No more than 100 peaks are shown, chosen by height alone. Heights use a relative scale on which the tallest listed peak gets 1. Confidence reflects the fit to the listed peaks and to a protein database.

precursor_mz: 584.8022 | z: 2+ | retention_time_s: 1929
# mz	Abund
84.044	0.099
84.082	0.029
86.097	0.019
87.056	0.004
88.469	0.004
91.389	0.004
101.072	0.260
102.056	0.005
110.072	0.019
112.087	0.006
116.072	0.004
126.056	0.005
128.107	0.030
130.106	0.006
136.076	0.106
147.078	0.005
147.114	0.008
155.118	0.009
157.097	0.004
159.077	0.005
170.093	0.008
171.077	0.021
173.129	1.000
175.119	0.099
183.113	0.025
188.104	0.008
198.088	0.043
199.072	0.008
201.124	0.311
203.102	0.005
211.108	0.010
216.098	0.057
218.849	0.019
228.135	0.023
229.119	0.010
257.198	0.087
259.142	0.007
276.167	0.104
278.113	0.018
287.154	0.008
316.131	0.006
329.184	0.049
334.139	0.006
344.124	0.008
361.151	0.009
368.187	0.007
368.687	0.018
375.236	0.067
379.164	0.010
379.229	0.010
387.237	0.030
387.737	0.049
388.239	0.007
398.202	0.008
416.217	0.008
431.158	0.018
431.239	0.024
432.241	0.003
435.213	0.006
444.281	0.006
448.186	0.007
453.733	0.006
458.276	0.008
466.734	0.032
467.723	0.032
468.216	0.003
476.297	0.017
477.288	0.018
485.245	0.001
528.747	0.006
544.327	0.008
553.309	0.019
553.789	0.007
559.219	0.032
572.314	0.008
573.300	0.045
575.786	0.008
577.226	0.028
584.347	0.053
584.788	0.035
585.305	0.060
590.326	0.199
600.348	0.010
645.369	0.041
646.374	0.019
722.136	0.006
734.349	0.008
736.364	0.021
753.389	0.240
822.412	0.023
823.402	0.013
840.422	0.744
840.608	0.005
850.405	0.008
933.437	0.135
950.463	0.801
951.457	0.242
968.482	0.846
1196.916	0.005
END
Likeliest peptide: TVQSYNTVTR (prob. 0.99)
Calculated mass: 1167.5884 Da
Precursor error: +1.2 ppm
Share of listed intensity explained: 80%
Species: Homo sapiens
Observed mass: 1167.590 Da
Order taken from the database: T1-V2, N6-T7
Peaks accounted for:
  173.129 a_2
  968.482 y_8
  950.463 y_8-H2O
  840.422 y_7
  201.124 b_2
  101.072 imm Q
  753.389 y_6
  590.326 y_5
  136.076 imm Y
  276.167 y_2
  175.119 y_1
  84.044 imm Q-NH3
  375.236 y_3
  216.098 int(QS)
  329.184 b_3
  573.300 y_5-NH3
  198.088 int(QS-H2O)
  183.113 b_2-H2O
  822.412 y_7-H2O
  228.135 int(VQ)
  736.364 y_6-NH3
  278.113 int(YN)
  368.687 y_6-NH3++
  823.402 y_7-NH3
  379.164 int(QSY)
  361.151 int(QSY-H2O)
  572.314 y_5-H2O
  398.202 b_4-H2O
  188.104 int(QS-CO)
  416.217 b_4
  287.154 y_5-NH3++
  458.276 y_4-H2O
  259.142 y_2-NH3
  112.087 imm R-NH3
  87.056 imm N

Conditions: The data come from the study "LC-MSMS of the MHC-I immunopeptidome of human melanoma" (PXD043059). The origin of the sample is Homo sapiens. Recorded for this sample: extract: MHC class I immunoprecipitated peptides. Take into account that no protease digestion was applied to these peptides. Mass spectrometer: orbitrap.